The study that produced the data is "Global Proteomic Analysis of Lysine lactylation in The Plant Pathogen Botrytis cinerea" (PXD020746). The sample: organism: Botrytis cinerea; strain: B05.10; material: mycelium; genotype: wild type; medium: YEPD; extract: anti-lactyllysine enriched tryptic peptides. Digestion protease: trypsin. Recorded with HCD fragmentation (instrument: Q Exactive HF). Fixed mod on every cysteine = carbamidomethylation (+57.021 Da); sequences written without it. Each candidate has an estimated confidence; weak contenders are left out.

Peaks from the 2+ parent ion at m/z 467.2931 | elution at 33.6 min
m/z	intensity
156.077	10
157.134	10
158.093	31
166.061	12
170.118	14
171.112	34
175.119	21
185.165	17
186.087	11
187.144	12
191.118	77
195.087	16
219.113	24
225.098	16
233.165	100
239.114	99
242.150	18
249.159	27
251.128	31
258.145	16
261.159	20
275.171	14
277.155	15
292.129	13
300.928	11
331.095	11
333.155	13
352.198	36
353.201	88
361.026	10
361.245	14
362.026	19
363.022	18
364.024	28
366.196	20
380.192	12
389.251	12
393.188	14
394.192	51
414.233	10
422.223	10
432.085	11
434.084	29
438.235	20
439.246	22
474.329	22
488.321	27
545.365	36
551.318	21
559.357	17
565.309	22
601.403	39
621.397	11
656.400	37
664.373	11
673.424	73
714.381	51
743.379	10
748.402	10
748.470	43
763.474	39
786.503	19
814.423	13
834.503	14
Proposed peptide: VAAAFLK(+86.04)K - 0.35
Measured neutral mass: 932.572 Da
Peak annotations:
171.11: b2
242.15: b3
361.25: y2
474.33: y3
621.40: y4
763.47: y6
834.50: y7